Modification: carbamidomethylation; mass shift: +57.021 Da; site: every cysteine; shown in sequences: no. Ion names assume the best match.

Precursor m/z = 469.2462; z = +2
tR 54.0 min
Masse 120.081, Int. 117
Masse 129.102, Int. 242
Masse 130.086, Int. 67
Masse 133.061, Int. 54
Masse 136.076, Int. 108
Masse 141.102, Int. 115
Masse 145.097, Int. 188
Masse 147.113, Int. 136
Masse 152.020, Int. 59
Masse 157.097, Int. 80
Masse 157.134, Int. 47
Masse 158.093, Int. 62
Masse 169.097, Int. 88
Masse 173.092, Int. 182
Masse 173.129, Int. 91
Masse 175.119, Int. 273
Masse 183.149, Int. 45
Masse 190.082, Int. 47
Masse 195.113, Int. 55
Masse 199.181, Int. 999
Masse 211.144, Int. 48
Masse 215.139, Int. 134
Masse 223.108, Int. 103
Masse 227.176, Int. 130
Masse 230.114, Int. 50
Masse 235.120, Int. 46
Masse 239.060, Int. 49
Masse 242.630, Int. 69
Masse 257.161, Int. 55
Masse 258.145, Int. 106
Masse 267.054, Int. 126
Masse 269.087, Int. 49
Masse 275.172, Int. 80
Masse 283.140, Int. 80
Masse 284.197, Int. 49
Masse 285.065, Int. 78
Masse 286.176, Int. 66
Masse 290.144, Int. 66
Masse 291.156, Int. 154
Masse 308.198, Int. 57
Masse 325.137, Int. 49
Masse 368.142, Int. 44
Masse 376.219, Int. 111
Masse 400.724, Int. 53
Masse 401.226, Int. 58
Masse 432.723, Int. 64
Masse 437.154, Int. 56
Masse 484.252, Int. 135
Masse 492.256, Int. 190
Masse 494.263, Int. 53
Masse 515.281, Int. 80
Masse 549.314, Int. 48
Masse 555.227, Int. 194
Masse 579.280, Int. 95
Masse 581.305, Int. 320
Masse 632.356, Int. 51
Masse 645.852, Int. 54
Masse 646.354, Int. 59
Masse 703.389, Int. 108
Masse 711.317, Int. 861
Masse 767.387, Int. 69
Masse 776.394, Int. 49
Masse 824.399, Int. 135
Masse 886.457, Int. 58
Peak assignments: 147.113 is y1 +K, 711.317 is y5, 824.399 is y6 +I, 227.176 is b2 +II, 129.102 is y1-H2O, 130.086 is y1-NH3, 199.181 is a2
Peptide: IICKEM[+15.9949]K (probable)
Formula: C39H72N10O12S2 | Monoisotopic mass: 936.4773 Da | Precursor error: +0.6 ppm | Share of listed intensity explained: 34% | Bond coverage: 3 of 6 | From protein: Zinc finger protein 624 (ZNF624, Q9P2J8) | Organism: Homo sapiens | Residues the ladder does not order: C3-M6

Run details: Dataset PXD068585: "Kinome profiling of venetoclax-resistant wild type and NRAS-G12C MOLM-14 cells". The analysed material came from Homo sapiens. Recorded for this sample: strain: MOLM-14; material: cells; genotype: NRAS G12C; extract: multiplexed kinase inhibitor bead enrichment. Proteins were subjected to digestion with trypsin. Data were collected with HCD fragmentation on Q Exactive HF.